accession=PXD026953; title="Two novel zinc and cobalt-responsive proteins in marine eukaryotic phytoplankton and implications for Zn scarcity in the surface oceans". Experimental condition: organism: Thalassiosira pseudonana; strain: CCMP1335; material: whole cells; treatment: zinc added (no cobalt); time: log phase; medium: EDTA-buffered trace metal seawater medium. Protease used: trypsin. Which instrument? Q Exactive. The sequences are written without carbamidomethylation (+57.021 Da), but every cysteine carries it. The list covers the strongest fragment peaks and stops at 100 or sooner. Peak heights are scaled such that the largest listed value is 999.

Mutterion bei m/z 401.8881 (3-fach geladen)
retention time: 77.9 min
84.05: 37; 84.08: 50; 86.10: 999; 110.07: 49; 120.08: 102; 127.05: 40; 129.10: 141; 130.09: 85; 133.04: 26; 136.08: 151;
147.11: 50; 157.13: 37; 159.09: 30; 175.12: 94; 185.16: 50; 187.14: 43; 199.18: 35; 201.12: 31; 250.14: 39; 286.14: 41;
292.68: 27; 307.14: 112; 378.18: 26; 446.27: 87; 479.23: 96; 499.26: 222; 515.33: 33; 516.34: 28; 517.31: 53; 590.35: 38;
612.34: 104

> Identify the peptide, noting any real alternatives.
IRNDLLTACK
Posterior probability: 99%

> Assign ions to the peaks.
imm K-NH3 = 84.08, imm L/I = 86.10, y1-H2O = 129.10, y1-NH3 = 130.09, imm C(cam) = 133.04, y1 = 147.11, b4++ = 250.14, y2 = 307.14, y3 = 378.18, y4 = 479.23, b4 = 499.26, b5 = 612.34

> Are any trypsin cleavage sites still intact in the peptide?
The enzyme failed to cut after R2, giving a count of 1.

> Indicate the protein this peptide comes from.
Peroxisomal membrane protein (THAPSDRAFT_35180, B8C443, Thalassiosira pseudonana), residues 77 to 86.

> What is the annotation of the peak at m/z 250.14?
m/z 250.14 is b4++: the first 4 residues (IRND), charge 2+.

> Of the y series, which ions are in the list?
y1, y2, y3 and y4.